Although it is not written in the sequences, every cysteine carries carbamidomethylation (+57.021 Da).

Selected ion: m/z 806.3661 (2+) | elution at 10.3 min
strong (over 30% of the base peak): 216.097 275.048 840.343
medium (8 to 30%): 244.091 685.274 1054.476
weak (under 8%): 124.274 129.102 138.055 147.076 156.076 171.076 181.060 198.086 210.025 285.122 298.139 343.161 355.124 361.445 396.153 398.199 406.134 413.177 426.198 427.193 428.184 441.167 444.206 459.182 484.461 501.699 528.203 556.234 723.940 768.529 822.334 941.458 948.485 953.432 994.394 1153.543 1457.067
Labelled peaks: y1 (156.076); b2-H2O (198.086); b2 (216.097); QN(deam) internal (244.091); y2 (285.122); N(deam)QV internal (343.161); y3-NH3 (396.153); y3 (413.177); b4-H2O (441.167); N(deam)QVT internal (444.206); b4 (459.182); y4 (528.203); PSQDQ internal (556.234); PSQDQE internal (685.274); y7-H2O (822.334); y7 (840.343); y8 (953.432); y9 (1054.476); y10 (1153.543)
Best match: SQN(deam)QVTIPSQDQEH
Confidence in the match: 0.50
Could also be: SQNQ(deam)VTIPSQDQEH (prob. 0.50)
From protein: Semenogelin-2 (SEMG2, Q02383); Neutral mass: 1610.718 Da

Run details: Sample from Homo sapiens. Development of a multiplex selected reaction monitoring assay for 15 human tissue kallikreins using synthetic heavy-labeled peptides. Performance was tested on several mass spectrometers and on seminal plasma, sweat and cervico-vaginal fluid. Fragmentation used: HCD.